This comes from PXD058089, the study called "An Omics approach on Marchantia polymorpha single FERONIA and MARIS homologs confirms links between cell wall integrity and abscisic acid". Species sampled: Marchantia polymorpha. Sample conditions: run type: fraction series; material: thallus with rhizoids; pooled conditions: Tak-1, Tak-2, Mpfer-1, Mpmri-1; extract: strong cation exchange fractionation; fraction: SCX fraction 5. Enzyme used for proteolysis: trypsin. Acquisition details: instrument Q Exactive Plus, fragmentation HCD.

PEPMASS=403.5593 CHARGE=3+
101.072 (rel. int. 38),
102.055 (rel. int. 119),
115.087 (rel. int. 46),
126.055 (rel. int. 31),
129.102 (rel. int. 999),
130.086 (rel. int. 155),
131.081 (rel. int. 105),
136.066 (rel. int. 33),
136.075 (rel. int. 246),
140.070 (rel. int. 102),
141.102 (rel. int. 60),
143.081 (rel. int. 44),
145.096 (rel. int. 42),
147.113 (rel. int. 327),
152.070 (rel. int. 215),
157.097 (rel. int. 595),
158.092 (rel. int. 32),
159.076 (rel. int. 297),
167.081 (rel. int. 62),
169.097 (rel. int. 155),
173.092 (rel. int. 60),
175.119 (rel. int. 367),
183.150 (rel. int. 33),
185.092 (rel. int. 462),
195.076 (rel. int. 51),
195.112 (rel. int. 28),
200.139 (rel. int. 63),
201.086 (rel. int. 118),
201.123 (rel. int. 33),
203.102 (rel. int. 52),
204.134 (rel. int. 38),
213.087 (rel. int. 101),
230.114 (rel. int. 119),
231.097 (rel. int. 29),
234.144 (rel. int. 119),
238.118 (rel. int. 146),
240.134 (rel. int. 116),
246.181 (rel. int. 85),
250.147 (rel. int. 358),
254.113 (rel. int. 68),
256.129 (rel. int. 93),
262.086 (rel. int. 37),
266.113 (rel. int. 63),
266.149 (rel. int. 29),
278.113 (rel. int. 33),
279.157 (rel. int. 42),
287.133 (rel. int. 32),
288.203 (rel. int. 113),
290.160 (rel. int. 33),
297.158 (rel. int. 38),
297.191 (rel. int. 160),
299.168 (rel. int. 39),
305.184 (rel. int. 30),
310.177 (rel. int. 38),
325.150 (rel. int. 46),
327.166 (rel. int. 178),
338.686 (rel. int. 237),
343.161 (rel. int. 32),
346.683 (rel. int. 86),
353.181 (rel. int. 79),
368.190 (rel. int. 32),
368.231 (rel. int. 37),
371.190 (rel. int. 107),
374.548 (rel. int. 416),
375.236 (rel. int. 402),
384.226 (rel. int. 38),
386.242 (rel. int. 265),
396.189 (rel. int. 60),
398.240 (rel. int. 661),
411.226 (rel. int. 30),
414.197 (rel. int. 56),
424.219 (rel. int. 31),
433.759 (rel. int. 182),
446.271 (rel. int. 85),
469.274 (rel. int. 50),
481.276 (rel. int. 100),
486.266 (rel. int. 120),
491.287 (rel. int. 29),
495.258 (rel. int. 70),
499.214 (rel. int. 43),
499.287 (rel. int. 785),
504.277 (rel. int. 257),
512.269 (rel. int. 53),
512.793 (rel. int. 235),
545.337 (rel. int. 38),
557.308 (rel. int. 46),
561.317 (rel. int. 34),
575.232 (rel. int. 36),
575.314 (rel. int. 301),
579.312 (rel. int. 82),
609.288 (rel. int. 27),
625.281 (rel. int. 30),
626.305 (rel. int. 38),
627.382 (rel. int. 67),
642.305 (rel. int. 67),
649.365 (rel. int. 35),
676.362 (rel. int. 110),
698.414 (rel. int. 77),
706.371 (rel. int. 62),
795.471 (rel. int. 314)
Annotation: 147.113 -> y1; 234.144 -> y2; 305.184 -> y3; 499.287 -> y5; 250.147 -> y5²⁺; 627.382 -> y6; 698.414 -> y7; 795.471 -> y8; 398.240 -> y8²⁺; 433.759 -> y9²⁺; 469.274 -> y10²⁺; 512.793 -> y11²⁺; 561.317 -> y12²⁺; 374.548 -> y12³⁺; 185.092 -> b2; 343.161 -> b4; 414.197 -> b5; 129.102 -> y1-H2O; 130.086 -> y1-NH3; 384.226 -> y4-H2O; 481.276 -> y5-H2O; 504.277 -> y11-NH3²⁺; 167.081 -> b2-H2O; 254.113 -> b3-H2O; 325.150 -> b4-H2O; 396.189 -> b5-H2O; 157.097 -> a2; 115.087 -> int. AA-CO; 131.081 -> int. SA-CO; 141.102 -> int. AP-CO; 143.081 -> int. AA; 159.076 -> int. SA; 169.097 -> int. AP; 195.112 -> int. PP; 200.139 -> int. AK; 230.114 -> int. SAA; 238.118 -> int. PSA-H2O; 240.134 -> int. AAP; 256.129 -> int. PSA; 266.149 -> int. PPA; 297.191 -> int. PAK; 327.166 -> int. PSAA; 353.181 -> int. PPAS; 368.231 -> int. APAK; 424.219 -> int. PSAAP; 495.258 -> int. PSAAPA
Suggested sequence: SPSAAPAKPPASK (0.99)
PTMs: none | Error: -0.0 ppm | Share of listed intensity explained: 64% | Measured neutral mass: 1207.656 Da | Order not fixed by the main ion series: none